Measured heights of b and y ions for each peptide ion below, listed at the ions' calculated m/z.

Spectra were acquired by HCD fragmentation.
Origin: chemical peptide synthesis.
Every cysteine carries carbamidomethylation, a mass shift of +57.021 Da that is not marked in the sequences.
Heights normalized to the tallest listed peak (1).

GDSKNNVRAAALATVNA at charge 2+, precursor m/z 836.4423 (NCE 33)
173.056/0.067 b2
204.098/0.956 y2
260.088/0.089 b3
303.166/0.156 y3
404.214/0.089 y4
471.741/0.111 b9^2
475.251/0.067 y5
502.226/0.089 b5
507.260/0.267 b10^2
542.778/0.867 b11^2
585.833/0.156 y12^2
599.320/1.000 b12^2
616.269/0.133 b6
634.839/0.911 b13^2
685.363/0.889 b14^2
715.337/0.111 b7
734.897/0.178 b15^2
791.918/0.178 b16^2
871.438/0.244 b8
942.475/0.111 b9
957.548/0.111 y10
1013.512/0.244 b10
1084.549/0.489 b11
1170.659/0.111 y12
1197.633/0.533 b12
1268.671/0.645 b13
1284.702/0.178 y13
1369.718/0.422 b14
1468.787/0.200 b15

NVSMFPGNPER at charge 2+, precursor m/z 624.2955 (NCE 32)
175.119/0.080 y1
214.119/0.410 b2
301.151/0.130 b3
335.169/0.080 y6^2
401.214/0.070 y3
408.704/0.050 y7^2
432.191/0.030 b4
515.257/0.020 y4
572.279/0.060 y5
579.260/0.030 b5
669.331/1.000 y6
816.400/0.430 y7
947.440/0.230 y8
1034.472/0.980 y9

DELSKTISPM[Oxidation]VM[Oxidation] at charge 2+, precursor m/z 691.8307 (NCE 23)
166.053/0.500 y1
245.077/0.200 b2
265.122/0.300 y2
358.161/0.100 b3
445.193/0.200 b4
509.210/1.000 y4
559.774/0.200 b10^2
596.242/0.600 y5
609.308/0.200 b11^2
634.317/0.200 y11^2
787.420/0.400 b7
810.374/0.200 y7
874.452/0.700 b8
938.469/0.100 y8
1025.501/0.200 y9
1118.540/0.200 b10
1217.608/0.200 b11

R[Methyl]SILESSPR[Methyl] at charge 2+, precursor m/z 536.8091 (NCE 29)
189.135/0.310 y1
258.156/0.050 b2
286.187/0.150 y2
460.251/0.870 y4
484.324/0.070 b4
589.294/0.070 y5
613.367/1.000 b5
700.399/0.070 b6
702.378/0.260 y6
787.431/0.990 b7
815.462/0.190 y7
884.484/0.150 b8
902.494/0.780 y8

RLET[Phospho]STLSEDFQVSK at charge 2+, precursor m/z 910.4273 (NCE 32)
147.113/0.310 y1
234.145/1.000 y2
333.213/0.550 y3
399.235/0.290 b3
461.272/0.230 y4
606.761/0.210 b10^2
608.340/0.650 y5
723.367/0.150 y6
881.413/0.350 b7
939.442/0.240 y8
1097.487/0.190 b9
1212.514/0.670 b10
1240.606/0.190 y11
1359.583/0.170 b11
1487.641/0.230 b12

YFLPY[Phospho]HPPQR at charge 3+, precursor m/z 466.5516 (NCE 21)
249.145/0.030 y4^2
311.139/0.300 b2
424.223/0.050 b3
439.189/0.020 y6^2
487.716/0.950 y7^2
497.283/0.060 y4
544.258/1.000 y8^2
617.792/0.170 y9^2
634.342/0.020 y5
901.364/0.010 b6
974.424/0.020 y7

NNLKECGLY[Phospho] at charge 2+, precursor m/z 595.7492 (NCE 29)
229.093/0.560 b2
262.048/1.000 y1
342.177/0.230 b3
375.132/0.340 y2
408.687/0.080 b7^2
432.153/0.290 y3
592.184/0.100 y4
816.367/0.420 b7
849.321/0.650 y6
929.451/0.110 b8
962.405/0.430 y7